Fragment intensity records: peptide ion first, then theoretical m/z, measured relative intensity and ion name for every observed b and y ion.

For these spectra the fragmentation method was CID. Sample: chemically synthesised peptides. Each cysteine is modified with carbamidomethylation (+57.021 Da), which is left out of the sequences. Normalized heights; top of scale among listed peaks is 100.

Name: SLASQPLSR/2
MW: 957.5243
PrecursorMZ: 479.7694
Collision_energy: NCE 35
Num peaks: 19
175.119 2 y1
201.123 41 b2
236.648 1 y4 2+
262.151 7 y2
272.160 22 b3
300.677 2 y5 2+
344.193 1 y6 2+
359.193 11 b4
375.235 1 y3
379.711 32 y7 2+
436.253 3 y8 2+
472.288 82 y4
487.251 8 b5
584.304 1 b6
600.346 20 y5
687.378 46 y6
697.388 4 b7
758.416 100 y7
784.420 2 b8

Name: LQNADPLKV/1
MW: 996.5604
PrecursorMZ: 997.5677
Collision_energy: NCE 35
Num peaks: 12
356.193 1 b3
359.265 2 y3
427.230 3 b4
456.318 100 y4
542.257 17 b5
571.345 12 y5
639.310 6 b6
642.382 5 y6
752.394 56 b7
756.425 19 y7
880.489 39 b8
884.484 3 y8

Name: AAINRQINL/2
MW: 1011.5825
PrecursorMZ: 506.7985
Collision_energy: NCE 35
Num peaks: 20
143.081 1 b2
246.145 32 y2
256.166 4 b3
327.688 1 b6 2+
359.229 7 y3
370.208 9 b4
379.219 1 y6 2+
384.230 4 b7 2+
435.761 31 y7 2+
441.251 100 b8 2+
471.280 2 y8 2+
487.287 3 y4
526.310 5 b5
643.389 4 y5
654.368 13 b6
757.432 16 y6
767.452 80 b7
870.516 4 y7
881.495 5 b8
941.553 1 y8